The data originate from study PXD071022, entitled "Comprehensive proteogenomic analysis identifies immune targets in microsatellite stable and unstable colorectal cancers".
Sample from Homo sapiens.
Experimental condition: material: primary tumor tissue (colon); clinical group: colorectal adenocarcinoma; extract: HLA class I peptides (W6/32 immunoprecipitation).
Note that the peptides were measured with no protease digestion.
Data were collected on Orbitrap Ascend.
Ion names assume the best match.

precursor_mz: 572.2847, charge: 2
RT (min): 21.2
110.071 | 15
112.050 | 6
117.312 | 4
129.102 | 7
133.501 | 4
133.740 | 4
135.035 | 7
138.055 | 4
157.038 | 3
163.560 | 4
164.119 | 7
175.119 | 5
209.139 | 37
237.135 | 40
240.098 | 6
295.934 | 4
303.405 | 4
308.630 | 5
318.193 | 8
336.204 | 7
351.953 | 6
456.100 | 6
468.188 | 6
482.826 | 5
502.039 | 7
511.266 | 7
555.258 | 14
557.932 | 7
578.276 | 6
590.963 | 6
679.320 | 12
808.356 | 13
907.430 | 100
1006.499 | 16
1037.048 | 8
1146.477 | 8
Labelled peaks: 175.119 y1 +R; 578.276 y6; 679.320 y7 +T; 808.356 y8 +E; 907.430 y9 +V; 1006.499 y10 +V; 237.135 b2 +HV; 336.204 b3 +V; 318.193 b3-H2O; 209.139 a2; 110.071 imm(H)
Peptide matches:
- HVVETGSMGAR (almost certain, 99%)
PTMs: none; Formula: C46H78N16O16S; Intensity explained: 63%; Source protein: Transmembrane 9 superfamily member 2 (TM9SF2, Q99805); Neutral mass: 1142.555 Da